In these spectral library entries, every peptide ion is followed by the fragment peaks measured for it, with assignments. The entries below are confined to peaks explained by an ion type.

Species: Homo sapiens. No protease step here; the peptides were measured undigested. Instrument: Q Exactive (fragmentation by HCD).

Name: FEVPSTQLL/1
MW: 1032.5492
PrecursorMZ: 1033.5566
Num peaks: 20
72.082 72 imm V
86.097 148 imm L/I
120.081 150 imm F
132.102 44 y1
249.123 42 a2
268.129 93 int. PST-H2O
277.118 237 b2
286.140 59 int. PST
343.198 61 int. TQL
355.234 44 y3-H2O
373.243 41 y3
376.187 108 b3
414.198 375 int. PSTQ
527.283 431 int. PSTQL
640.367 64 y6-H2O
641.353 66 y6-NH3
658.377 999 y6
757.447 145 y7
789.377 98 b7
902.464 111 b8
Match confidence: secure, 99%

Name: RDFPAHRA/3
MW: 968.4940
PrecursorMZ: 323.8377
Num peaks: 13
70.066 999 imm P
110.072 124 imm H
112.087 31 imm R-NH3
120.081 263 imm F
192.111 70 y3(2+)
246.156 49 y2
272.135 308 b2
276.157 137 y5(2+)
383.215 367 y3
391.208 102 a3
419.203 611 b3
454.252 305 y4
551.306 105 y5
Match confidence: secure, 99%